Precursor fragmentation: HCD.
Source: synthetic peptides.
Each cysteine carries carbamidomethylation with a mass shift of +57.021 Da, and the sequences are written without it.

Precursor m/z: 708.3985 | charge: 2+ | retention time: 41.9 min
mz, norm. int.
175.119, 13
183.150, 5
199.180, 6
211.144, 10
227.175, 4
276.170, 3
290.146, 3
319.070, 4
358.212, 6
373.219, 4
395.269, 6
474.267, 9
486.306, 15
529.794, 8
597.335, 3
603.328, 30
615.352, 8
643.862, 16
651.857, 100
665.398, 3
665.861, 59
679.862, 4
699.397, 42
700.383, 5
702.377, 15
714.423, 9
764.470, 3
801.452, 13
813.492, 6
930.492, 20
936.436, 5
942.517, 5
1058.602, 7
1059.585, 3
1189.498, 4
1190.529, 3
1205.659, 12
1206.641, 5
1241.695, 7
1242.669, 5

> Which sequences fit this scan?
1. IPFKEVVEAIDR (99%)

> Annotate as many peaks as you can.
651.857 y11^2+, 699.397 prec-H2O^2+, 603.328 y10^2+, 930.492 y8, 486.306 b4, 702.377 y6, 801.452 y7, 175.119 y1, 1205.659 y10, 211.144 b2, 714.423 b6, 474.267 y4, 529.794 y9^2+, 615.352 b5, 1058.602 y9, 1241.695 b11, 358.212 b3, 813.492 b7, 942.517 b8, 183.150 a2, 276.170 internal FK, 290.146 y2, 597.335 b5-H2O

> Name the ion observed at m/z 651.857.
The ion at m/z 651.857 is y11^2+, corresponding to the last 11 residues (PFKEVVEAIDR), charge 2+.